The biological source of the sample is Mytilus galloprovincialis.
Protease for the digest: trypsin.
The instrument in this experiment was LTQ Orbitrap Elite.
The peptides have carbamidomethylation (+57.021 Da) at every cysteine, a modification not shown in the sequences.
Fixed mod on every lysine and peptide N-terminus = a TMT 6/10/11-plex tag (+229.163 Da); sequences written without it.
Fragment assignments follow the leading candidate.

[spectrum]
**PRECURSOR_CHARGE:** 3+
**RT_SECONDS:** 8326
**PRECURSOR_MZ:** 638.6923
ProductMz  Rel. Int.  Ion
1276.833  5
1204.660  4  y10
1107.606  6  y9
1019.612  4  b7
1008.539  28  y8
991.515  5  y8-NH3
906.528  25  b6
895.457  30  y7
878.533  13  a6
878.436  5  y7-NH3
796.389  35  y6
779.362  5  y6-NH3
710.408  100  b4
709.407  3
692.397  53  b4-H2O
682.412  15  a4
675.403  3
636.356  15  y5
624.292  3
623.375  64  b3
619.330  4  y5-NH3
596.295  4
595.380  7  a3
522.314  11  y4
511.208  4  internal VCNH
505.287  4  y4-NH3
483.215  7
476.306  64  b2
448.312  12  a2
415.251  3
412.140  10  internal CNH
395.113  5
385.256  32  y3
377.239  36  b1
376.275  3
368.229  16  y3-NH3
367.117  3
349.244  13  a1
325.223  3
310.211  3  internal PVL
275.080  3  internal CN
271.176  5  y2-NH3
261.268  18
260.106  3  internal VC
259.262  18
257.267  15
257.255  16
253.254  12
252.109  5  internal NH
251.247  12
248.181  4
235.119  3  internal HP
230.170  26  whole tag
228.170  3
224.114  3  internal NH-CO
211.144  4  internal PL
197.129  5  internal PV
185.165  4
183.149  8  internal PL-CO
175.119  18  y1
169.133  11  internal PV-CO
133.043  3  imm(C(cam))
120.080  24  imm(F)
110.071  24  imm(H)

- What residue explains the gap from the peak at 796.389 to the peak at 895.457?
  The two peaks differ by 99.068; this matches valine (V), residue mass 99.068.

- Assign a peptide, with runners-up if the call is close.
  FVFSPVLVCNHPLR (99%)

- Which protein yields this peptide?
  ADP-dependent glucokinase (MGAL_10B023271, A0A8B6C5E6), residues 442 to 455.

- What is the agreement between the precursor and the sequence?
  Calculated m/z: 638.6922; error: +0.1 ppm.

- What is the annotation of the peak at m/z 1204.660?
  The peak at m/z 1204.660 belongs to y10, i.e. the last 10 residues (PVLVCNHPLR), charge 1+.